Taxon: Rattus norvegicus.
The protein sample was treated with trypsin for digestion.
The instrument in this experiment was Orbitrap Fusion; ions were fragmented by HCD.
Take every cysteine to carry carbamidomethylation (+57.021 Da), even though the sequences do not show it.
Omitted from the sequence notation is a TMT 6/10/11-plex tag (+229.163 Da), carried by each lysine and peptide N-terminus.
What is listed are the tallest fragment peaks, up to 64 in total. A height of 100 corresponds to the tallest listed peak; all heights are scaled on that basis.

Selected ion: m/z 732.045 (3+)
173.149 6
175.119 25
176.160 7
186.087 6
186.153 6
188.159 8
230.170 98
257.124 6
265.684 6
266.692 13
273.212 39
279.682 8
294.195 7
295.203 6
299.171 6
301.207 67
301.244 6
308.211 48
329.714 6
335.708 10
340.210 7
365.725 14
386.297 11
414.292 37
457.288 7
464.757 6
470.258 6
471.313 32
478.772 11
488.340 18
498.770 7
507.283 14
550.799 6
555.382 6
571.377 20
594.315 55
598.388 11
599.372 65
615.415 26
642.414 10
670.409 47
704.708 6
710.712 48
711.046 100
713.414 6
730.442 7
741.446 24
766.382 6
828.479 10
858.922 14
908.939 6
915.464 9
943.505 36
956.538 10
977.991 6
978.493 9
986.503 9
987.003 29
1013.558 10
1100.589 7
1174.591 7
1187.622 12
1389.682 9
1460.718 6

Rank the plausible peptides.
ALGQAASDSSGPEDM[Oxidation]KR [0.99]

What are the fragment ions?
175.12 is y1, 266.69 is y2²⁺, 340.21 is y3²⁺, 301.21 is b1, 414.29 is b2, 471.31 is b3, 599.37 is b4, 670.41 is b5, 741.45 is b6, 828.48 is b7, 943.51 is b8, 1174.59 is b11, 615.42 is y3-CH4SO, 308.21 is y3-CH4SO²⁺, 730.44 is y4-CH4SO, 956.54 is y6-CH4SO, 1013.56 is y7-CH4SO, 1100.59 is y8-CH4SO, 1187.62 is y9-CH4SO, 1389.68 is y11-CH4SO, 1460.72 is y12-CH4SO, 273.21 is a1, 386.30 is a2, 571.38 is a4, 642.41 is a5, 710.71 is precursor-CH4SO³⁺, 257.12 is internal GQA, 299.17 is internal LGQ, 230.17 is intact tag, 711.05 is precursor-CH4SO³⁺+i